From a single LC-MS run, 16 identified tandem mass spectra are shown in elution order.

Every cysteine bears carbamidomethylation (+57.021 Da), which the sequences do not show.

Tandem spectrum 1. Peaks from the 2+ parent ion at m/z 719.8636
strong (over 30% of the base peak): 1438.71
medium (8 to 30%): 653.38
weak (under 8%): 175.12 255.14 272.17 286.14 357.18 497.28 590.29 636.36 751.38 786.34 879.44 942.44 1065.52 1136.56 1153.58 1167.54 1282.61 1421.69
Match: VGEAWQDRPGAPR (prob. 0.99)
Precursor mass error: +0.9 ppm; Backbone bonds with an ion: 7 of 12
Fragment annotation: y1 = 175.12, y2-17 = 255.14, y2 = 272.17, b3 = 286.14, b4 = 357.18, y5 = 497.28, y6-17 = 636.36, y6 = 653.38, y7-17 = 751.38, b7 = 786.34, y8-17 = 879.44, b8 = 942.44, y9-17 = 1065.52, y10-17 = 1136.56, y10 = 1153.58, b11 = 1167.54, y11 = 1282.61, precursor = 1438.71

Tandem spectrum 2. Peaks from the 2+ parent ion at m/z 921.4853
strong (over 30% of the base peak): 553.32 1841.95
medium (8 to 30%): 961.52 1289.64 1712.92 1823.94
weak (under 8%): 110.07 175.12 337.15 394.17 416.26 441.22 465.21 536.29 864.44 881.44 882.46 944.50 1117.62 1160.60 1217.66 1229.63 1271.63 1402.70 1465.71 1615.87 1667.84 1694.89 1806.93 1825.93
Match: EPQGALERPPVDHGLAR (prob. 0.90)
Precursor mass error: +0.9 ppm; Backbone bonds with an ion: 7 of 16
Fragment annotation: H immonium = 110.07, y1 = 175.12, b3-18 = 337.15, b4-18 = 394.17, y4 = 416.26, b5-18 = 465.21, y5-17 = 536.29, y5 = 553.32, b8 = 881.44, y9-17 = 944.50, y9 = 961.52, y10 = 1117.62, y11-17 = 1229.63, b12-18 = 1271.63, b12 = 1289.64, b14-18 = 1465.71, y15 = 1615.87, b16 = 1667.84, y16-18 = 1694.89, y16 = 1712.92, precursor = 1841.95

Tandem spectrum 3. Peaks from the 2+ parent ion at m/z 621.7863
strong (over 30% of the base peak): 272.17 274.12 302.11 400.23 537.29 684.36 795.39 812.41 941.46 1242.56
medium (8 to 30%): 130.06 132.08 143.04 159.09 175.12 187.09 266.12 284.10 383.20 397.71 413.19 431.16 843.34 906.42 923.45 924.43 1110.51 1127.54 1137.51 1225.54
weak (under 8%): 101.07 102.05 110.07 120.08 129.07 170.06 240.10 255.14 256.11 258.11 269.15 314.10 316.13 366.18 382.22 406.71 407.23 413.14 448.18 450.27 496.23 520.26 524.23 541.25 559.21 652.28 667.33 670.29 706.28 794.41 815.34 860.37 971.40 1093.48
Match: DWEQFHQPR (prob. 0.99)
Precursor mass error: +0.2 ppm; Backbone bonds with an ion: 8 of 8
Fragment annotation: Q immonium = 101.07, E immonium = 102.05, H immonium = 110.07, F immonium = 120.08, W immonium = 159.09, y1 = 175.12, internal EQ-18 = 240.10, y2-17 = 255.14, internal EQ = 258.11, internal HQ = 266.12, y4^2 = 269.15, y2 = 272.17, a2 = 274.12, b2-18 = 284.10, b2 = 302.11, internal WE = 316.13, y3-18 = 382.22, y3-17 = 383.20, y3 = 400.23, y6^2 = 406.71, internal QFH = 413.19, b3 = 431.16, y4-17 = 520.26, y4 = 537.29, internal QFHQ = 541.25, b4 = 559.21, y5-17 = 667.33, y5 = 684.36, b5 = 706.28, y6-17 = 795.39, y6 = 812.41, a6 = 815.34, b6 = 843.34, y7-18 = 923.45, y7-17 = 924.43, y7 = 941.46, b7 = 971.40, y8-17 = 1110.51, y8 = 1127.54, precursor = 1242.56

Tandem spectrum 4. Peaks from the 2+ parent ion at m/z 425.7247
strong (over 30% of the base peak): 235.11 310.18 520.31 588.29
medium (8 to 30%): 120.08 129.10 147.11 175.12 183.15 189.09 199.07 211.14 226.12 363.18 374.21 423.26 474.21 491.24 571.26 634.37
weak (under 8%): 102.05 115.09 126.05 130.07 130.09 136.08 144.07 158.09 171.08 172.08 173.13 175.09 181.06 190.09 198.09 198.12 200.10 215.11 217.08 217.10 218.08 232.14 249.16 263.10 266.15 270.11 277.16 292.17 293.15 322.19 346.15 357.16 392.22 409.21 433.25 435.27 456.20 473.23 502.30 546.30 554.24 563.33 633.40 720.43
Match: DTAQIFR (prob. 0.90)
Precursor mass error: +0.4 ppm; Backbone bonds with an ion: 5 of 6
Fragment annotation: F immonium = 120.08, y1-17 = 158.09, y1 = 175.12, a2 = 189.09, b2-18 = 199.07, b2 = 217.08, b3-18 = 270.11, y2 = 322.19, y3 = 435.27, y4-17 = 546.30, y4 = 563.33, y5 = 634.37

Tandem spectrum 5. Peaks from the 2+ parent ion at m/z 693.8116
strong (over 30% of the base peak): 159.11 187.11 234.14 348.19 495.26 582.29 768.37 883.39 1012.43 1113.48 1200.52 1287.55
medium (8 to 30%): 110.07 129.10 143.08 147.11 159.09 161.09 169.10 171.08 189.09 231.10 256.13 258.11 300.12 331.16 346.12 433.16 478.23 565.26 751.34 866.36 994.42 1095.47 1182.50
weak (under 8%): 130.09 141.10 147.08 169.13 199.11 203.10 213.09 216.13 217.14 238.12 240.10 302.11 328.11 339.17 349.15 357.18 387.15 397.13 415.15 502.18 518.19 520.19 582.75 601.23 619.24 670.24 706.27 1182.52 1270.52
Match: VSSTEDWSFNSK (prob. 0.99)
Precursor mass error: -0.9 ppm; Backbone bonds with an ion: 11 of 11
Fragment annotation: y1-18 = 129.10, y1-17 = 130.09, y1 = 147.11, W immonium = 159.09, a2 = 159.11, internal ST-28 = 161.09, b2-18 = 169.10, internal ST-18 = 171.08, b2 = 187.11, internal ST = 189.09, internal TE-28 = 203.10, internal TE-18 = 213.09, y2-18 = 216.13, internal TE = 231.10, y2 = 234.14, b3-18 = 256.13, internal DW = 302.11, internal TED-18 = 328.11, y3-17 = 331.16, internal TED = 346.12, y3 = 348.19, b4-18 = 357.18, internal STED = 433.16, y4-17 = 478.23, y4 = 495.26, y5-17 = 565.26, y5 = 582.29, y6-17 = 751.34, y6 = 768.37, y7-17 = 866.36, y7 = 883.39, y8-18 = 994.42, y8 = 1012.43, y9-18 = 1095.47, y9 = 1113.48, y10-18 = 1182.50, y10 = 1200.52, y11-17 = 1270.52, y11 = 1287.55

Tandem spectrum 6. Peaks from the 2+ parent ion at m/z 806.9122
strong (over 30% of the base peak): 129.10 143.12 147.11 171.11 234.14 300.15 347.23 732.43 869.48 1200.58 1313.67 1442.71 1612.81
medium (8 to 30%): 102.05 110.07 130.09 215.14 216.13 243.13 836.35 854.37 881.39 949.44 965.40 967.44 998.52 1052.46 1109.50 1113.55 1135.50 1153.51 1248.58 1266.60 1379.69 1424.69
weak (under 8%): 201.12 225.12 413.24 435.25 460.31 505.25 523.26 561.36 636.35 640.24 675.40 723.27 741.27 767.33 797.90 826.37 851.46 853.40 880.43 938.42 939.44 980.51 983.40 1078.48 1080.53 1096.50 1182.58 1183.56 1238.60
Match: GIELSDEHGNTILSK (prob. 0.99)
Precursor mass error: -0.4 ppm; Backbone bonds with an ion: 13 of 14
Fragment annotation: E immonium = 102.05, H immonium = 110.07, y1-18 = 129.10, y1-17 = 130.09, a2 = 143.12, y1 = 147.11, b2 = 171.11, internal LS = 201.12, internal TI = 215.14, y2-18 = 216.13, internal IE-18 = 225.12, y2 = 234.14, internal IE = 243.13, b3 = 300.15, y3 = 347.23, b4 = 413.24, y8^2 = 435.25, y4 = 460.31, y5 = 561.36, y6 = 675.40, y7 = 732.43, precursor-18^2 = 797.90, a8 = 853.40, y8 = 869.48, b8 = 881.39, b9 = 938.42, y9-18 = 980.51, y9 = 998.52, b10 = 1052.46, y10 = 1113.55, b11-18 = 1135.50, b11 = 1153.51, y11-18 = 1182.58, y11-17 = 1183.56, y11 = 1200.58, a12 = 1238.60, b12-18 = 1248.58, b12 = 1266.60, y12 = 1313.67, b13 = 1379.69, y13-18 = 1424.69, y13 = 1442.71, precursor = 1612.81

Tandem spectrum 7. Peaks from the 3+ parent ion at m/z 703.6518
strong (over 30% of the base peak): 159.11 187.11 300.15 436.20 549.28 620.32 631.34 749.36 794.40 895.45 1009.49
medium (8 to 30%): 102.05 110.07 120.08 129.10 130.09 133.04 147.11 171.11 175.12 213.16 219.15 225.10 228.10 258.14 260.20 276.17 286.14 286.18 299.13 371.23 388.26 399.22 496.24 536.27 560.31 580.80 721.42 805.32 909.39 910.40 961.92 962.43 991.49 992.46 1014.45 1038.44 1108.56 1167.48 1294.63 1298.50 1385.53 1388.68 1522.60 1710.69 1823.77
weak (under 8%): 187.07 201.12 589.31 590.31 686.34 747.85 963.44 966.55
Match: SVVLTSHSMEECEALCTR (prob. 0.99)
Precursor mass error: -0.0 ppm; Backbone bonds with an ion: 16 of 17
Fragment annotation: E immonium = 102.05, H immonium = 110.07, C(cam) immonium = 133.04, a2 = 159.11, y1 = 175.12, b2 = 187.11, internal VL = 213.16, internal SH = 225.10, y2 = 276.17, b3 = 286.18, y3 = 436.20, y4 = 549.28, y5 = 620.32, y6 = 749.36, y13^2 = 805.32, y7 = 909.39, y16^2 = 961.92, y16^2+i = 962.43, y8 = 1038.44, y9 = 1167.48, y10 = 1298.50, y11 = 1385.53, y12 = 1522.60, y14 = 1710.69, y15 = 1823.77
Likely interfering peptide: LGEVNTYAGDLQK (2+, m/z 704.36): y1 = 147.11, b2 = 171.11, b3 = 300.15, y3 = 388.26, b4 = 399.22, y5 = 560.31, y6 = 631.34, y7 = 794.40, y8 = 895.45, y9 = 1009.49, y10 = 1108.56

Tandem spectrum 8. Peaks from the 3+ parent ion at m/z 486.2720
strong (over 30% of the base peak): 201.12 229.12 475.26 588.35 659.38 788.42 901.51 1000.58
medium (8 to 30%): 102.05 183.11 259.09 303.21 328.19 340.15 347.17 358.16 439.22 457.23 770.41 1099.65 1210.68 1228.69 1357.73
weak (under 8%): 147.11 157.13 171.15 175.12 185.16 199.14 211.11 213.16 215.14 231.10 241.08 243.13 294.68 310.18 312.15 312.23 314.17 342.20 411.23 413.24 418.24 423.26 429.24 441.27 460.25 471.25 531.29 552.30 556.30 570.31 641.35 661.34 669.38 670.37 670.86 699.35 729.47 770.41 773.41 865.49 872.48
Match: VEEVVLEAIGDRK (prob. 0.99)
Precursor mass error: +0.6 ppm; Backbone bonds with an ion: 12 of 12
Fragment annotation: E immonium = 102.05, y1 = 147.11, internal VV-28 = 171.15, internal VL-28 = 185.16, internal VV = 199.14, a2 = 201.12, b2-18 = 211.11, internal VL = 213.16, internal LE-28 = 215.14, b2 = 229.12, internal EE-28 = 231.10, internal EE-18 = 241.08, internal LE = 243.13, internal EE = 259.09, y5^2 = 294.68, y2 = 303.21, internal EVV-18 = 310.18, internal VVL = 312.23, internal LEA = 314.17, internal EVV = 328.19, b3-18 = 340.15, internal VLE = 342.20, b3 = 358.16, internal VLEA = 413.24, y3 = 418.24, b4-18 = 439.22, internal EVVL = 441.27, b4 = 457.23, y4 = 475.26, b5 = 556.30, y5 = 588.35, y6 = 659.38, b6 = 669.38, y12-18^2 = 670.37, y12-17^2 = 670.86, y7-18 = 770.41, y7 = 788.42, y8 = 901.51, y9 = 1000.58, y10 = 1099.65, y11-18 = 1210.68, y11 = 1228.69, y12 = 1357.73

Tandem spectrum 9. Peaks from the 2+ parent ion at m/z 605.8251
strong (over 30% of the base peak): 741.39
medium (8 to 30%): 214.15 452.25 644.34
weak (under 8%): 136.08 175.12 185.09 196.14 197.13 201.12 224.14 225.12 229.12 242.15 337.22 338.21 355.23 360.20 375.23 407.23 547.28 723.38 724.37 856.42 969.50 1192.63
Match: QLLDPPGDLSR (prob. 0.99)
Precursor mass error: +0.2 ppm; Backbone bonds with an ion: 7 of 10
Fragment annotation: y1 = 175.12, internal LS = 201.12, a2 = 214.15, b2-18 = 224.14, b2-17 = 225.12, internal LD = 229.12, b2 = 242.15, b3-18 = 337.22, b3-17 = 338.21, b3 = 355.23, y3 = 375.23, b4-18 = 452.25, y5 = 547.28, y6 = 644.34, y7-18 = 723.38, y7-17 = 724.37, y7 = 741.39, y8 = 856.42, y9 = 969.50

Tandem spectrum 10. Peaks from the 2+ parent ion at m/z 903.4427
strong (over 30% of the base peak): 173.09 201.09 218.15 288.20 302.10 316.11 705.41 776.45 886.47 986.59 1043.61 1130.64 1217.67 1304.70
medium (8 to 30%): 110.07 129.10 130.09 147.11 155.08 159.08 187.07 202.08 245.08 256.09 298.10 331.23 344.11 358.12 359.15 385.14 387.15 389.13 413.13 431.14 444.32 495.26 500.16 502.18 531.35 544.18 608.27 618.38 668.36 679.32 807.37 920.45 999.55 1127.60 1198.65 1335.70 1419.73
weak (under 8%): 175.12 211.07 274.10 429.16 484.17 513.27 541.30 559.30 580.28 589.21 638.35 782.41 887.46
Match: AEDADSSSGPLASSSLLAK (prob. 0.99)
Precursor mass error: +1.0 ppm; Backbone bonds with an ion: 16 of 18
Fragment annotation: y1-18 = 129.10, y1-17 = 130.09, y1 = 147.11, internal GP = 155.08, internal AS = 159.08, a2 = 173.09, internal DA = 187.07, b2 = 201.09, y2 = 218.15, internal ED = 245.08, internal ADS-18 = 256.09, internal ADS = 274.10, b3-18 = 298.10, internal DAD = 302.10, b3 = 316.11, y3 = 331.23, a4 = 359.15, b4 = 387.15, internal DADS = 389.13, internal EDAD = 431.14, y4 = 444.32, b5-18 = 484.17, b5 = 502.18, y5 = 531.35, b6 = 589.21, y6 = 618.38, y7 = 705.41, y8 = 776.45, y10 = 986.59, y11 = 1043.61, y12 = 1130.64, y13 = 1217.67, y14 = 1304.70, y15 = 1419.73

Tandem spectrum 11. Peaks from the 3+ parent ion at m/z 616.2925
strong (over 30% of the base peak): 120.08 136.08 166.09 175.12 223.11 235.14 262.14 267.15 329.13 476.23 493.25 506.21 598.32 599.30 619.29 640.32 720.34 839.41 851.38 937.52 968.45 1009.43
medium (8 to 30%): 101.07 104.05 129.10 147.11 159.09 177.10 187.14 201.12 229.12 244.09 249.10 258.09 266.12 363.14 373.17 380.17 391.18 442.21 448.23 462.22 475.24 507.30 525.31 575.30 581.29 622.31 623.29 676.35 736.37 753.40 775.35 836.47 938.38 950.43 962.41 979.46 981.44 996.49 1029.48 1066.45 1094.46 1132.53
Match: QHNIFLDQMTIDEDK (prob. 0.99)
Precursor mass error: -0.6 ppm; Backbone bonds with an ion: 12 of 14
Fragment annotation: a1 = 101.07, M immonium = 104.05, F immonium = 120.08, y1-18 = 129.10, y1 = 147.11, internal LD-28 = 201.12, internal LD = 229.12, internal DQ = 244.09, b2-17 = 249.10, y2 = 262.14, b2 = 266.12, b3-17 = 363.14, y3-18 = 373.17, b3 = 380.17, y3 = 391.18, b4-18 = 475.24, b4-17 = 476.23, b4 = 493.25, y4 = 506.21, y5 = 619.29, b5-18 = 622.31, b5-17 = 623.29, b5 = 640.32, y6 = 720.34, b6-17 = 736.37, b6 = 753.40, y7 = 851.38, y8-17 = 962.41, b8 = 996.49, y9 = 1094.46

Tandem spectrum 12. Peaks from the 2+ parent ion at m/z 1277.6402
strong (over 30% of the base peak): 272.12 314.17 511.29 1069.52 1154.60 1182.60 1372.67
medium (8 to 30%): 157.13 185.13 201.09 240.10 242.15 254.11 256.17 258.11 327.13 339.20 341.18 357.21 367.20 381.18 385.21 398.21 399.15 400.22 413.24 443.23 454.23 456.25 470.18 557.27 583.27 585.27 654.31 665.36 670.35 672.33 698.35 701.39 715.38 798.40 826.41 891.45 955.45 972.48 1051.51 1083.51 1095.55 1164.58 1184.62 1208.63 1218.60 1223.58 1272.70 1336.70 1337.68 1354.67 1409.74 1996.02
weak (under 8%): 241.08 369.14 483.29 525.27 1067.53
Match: EAALASEPDKGLPGPEGFLQEQSAI (prob. 0.90)
Precursor mass error: +2.3 ppm; Backbone bonds with an ion: 7 of 24
Fragment annotation: b2 = 201.09, b3-18 = 254.11, internal AAL = 256.17, b3 = 272.12, internal PDK = 341.18, a4 = 357.21, b4-18 = 367.20, internal PGPE = 381.18, b4 = 385.21, y4-18 = 400.22, b5 = 456.25, internal PDKGL = 511.29, b6-18 = 525.27, internal PGPEGF = 585.27, b7-18 = 654.31, b11-18 = 1051.51, b11 = 1069.52, a12 = 1154.60, b12-18 = 1164.58, b12 = 1182.60, y11 = 1218.60, y13-18 = 1354.67, y13 = 1372.67
Likely interfering peptide: ALEVFPEFAAAHSNLASVLQQQGK (2+, m/z 1278.16): b2 = 185.13, b3 = 314.17, b4 = 413.24, y6 = 701.39, y19 = 1996.02

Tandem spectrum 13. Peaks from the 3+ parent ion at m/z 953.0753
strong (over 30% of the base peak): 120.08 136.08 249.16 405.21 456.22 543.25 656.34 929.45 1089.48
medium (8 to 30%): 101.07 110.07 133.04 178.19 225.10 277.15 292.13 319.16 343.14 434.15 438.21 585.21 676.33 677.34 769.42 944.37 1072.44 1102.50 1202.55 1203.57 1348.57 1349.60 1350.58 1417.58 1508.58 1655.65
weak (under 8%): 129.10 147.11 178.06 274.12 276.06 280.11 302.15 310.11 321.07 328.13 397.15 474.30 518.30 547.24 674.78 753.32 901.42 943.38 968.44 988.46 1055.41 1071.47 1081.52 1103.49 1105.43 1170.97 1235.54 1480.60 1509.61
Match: IYQLMDHSNMDCFICCILSHGDK (prob. 0.99)
Precursor mass error: -4.2 ppm; Backbone bonds with an ion: 17 of 22
Fragment annotation: Q immonium = 101.07, H immonium = 110.07, F immonium = 120.08, y1-18 = 129.10, C(cam) immonium = 133.04, Y immonium = 136.08, y1 = 147.11, internal HS = 225.10, a2 = 249.16, internal IC = 274.12, internal DC = 276.06, b2 = 277.15, internal YQ = 292.13, internal HGD = 310.11, y3 = 319.16, internal CC = 321.07, internal SHGD = 397.15, b3 = 405.21, internal ICC = 434.15, y4-18 = 438.21, y4 = 456.22, b4 = 518.30, y5 = 543.25, internal ICCI = 547.24, y6 = 656.34, b11^2 = 674.78, y7 = 769.42, b7 = 901.42, y8 = 929.45, b8 = 988.46, y9-18 = 1071.47, y9-17 = 1072.44, y9 = 1089.48, b9 = 1102.50, y10 = 1202.55, b11 = 1348.57, a12 = 1480.60, b12 = 1508.58, b13 = 1655.65

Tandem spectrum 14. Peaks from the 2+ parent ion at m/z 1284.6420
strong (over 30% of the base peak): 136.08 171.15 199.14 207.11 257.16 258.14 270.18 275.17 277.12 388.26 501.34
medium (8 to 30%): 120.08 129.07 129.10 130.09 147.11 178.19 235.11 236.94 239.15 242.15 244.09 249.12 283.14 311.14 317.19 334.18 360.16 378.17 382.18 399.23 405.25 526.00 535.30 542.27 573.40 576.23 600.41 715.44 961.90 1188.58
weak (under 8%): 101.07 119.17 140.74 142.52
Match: VVAYFETTDQILDNEDDVLIQK (prob. 0.90)
Precursor mass error: +2.0 ppm; Backbone bonds with an ion: 9 of 21
Fragment annotation: Q immonium = 101.07, F immonium = 120.08, y1-18 = 129.10, y1-17 = 130.09, Y immonium = 136.08, y1 = 147.11, a2 = 171.15, b2 = 199.14, internal AY-28 = 207.11, internal AY = 235.11, internal QI = 242.15, internal DQ = 244.09, y2-18 = 257.16, y2-17 = 258.14, b3 = 270.18, y2 = 275.17, internal FE = 277.12, internal YF-28 = 283.14, internal YF = 311.14, internal VAY = 334.18, internal FET-18 = 360.16, internal FET = 378.17, internal AYF = 382.18, y3 = 388.26, y4 = 501.34, y5 = 600.41, y6 = 715.44, y10 = 1188.58

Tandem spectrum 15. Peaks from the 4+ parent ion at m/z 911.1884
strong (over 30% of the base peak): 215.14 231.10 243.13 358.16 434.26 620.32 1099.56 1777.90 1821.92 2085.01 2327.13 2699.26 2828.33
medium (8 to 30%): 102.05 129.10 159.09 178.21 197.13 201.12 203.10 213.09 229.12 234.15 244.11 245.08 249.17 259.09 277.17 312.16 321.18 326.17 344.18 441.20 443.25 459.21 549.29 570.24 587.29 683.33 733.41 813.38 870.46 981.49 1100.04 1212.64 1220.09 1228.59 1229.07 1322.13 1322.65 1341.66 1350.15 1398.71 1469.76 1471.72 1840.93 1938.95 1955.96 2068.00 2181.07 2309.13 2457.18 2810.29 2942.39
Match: IEDLTELEGWEELEDNEKEQITQHIADLSSK (prob. 0.98)
Precursor mass error: -0.6 ppm; Backbone bonds with an ion: 19 of 30
Fragment annotation: E immonium = 102.05, y1-18 = 129.10, W immonium = 159.09, internal LS = 201.12, internal TE-28 = 203.10, internal TE-18 = 213.09, a2 = 215.14, internal DL = 229.12, internal TE = 231.10, y2 = 234.15, b2 = 243.13, internal GW = 244.11, internal ED = 245.08, internal EE = 259.09, y3 = 321.18, internal LTE-18 = 326.17, internal LTE = 344.18, b3 = 358.16, y4 = 434.26, internal EDLT = 459.21, y5 = 549.29, y6 = 620.32, b6-18 = 683.33, y7 = 733.41, y8 = 870.46, y9-17 = 981.49, y10 = 1099.56, y11 = 1212.64, y21-17^2 = 1220.09, y21^2 = 1228.59, y23^2 = 1350.15, y13 = 1469.76, y16 = 1840.93, y17-17 = 1938.95, y17 = 1955.96, y18-17 = 2068.00, y18 = 2085.01, y19-17 = 2181.07, y20-18 = 2309.13, y20 = 2327.13, y23 = 2699.26, y24-18 = 2810.29, y24 = 2828.33

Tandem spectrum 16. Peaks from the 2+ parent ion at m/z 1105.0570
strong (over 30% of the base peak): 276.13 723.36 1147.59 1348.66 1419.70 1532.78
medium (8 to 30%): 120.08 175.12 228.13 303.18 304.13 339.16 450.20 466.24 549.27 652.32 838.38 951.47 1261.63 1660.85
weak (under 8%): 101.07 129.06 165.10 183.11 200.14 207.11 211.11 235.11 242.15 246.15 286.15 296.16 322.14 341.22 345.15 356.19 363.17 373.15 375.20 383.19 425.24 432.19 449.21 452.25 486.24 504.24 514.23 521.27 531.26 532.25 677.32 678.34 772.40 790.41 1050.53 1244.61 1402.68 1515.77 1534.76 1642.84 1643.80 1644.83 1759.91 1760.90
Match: SSFQVQLASNPVLDAWYGAR (prob. 0.99)
Precursor mass error: +1.4 ppm; Backbone bonds with an ion: 17 of 19
Fragment annotation: Q immonium = 101.07, F immonium = 120.08, internal GA = 129.06, y1 = 175.12, internal QV-28 = 200.14, internal SF-28 = 207.11, internal QV = 228.13, internal SF = 235.11, internal QL = 242.15, y2 = 246.15, internal FQ = 276.13, y3-17 = 286.15, y3 = 303.18, b3-18 = 304.13, b3 = 322.14, internal VQL = 341.22, internal SFQ-18 = 345.15, internal QVQ = 356.19, internal SFQ = 363.17, internal DAW = 373.15, internal FQV = 375.20, internal PVLD = 425.24, b4-18 = 432.19, y4-17 = 449.21, b4 = 450.20, y4 = 466.24, internal LDAW = 486.24, a5 = 521.27, b5-18 = 531.26, b5 = 549.27, y5 = 652.32, b6 = 677.32, y6 = 723.36, b7-18 = 772.40, b7 = 790.41, y7 = 838.38, y8 = 951.47, y9 = 1050.53, y10 = 1147.59, y11-17 = 1244.61, y11 = 1261.63, y12 = 1348.66, y13-17 = 1402.68, y13 = 1419.70, y14-17 = 1515.77, y14 = 1532.78, y15-18 = 1642.84, y15 = 1660.85, y16 = 1759.91, y16+i = 1760.90

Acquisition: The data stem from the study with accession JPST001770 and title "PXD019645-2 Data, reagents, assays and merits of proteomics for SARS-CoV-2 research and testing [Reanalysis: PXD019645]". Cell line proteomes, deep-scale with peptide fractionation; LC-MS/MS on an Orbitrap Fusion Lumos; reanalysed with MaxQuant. Digested with trypsin. Tandem mass spectra were obtained on Orbitrap Fusion Lumos.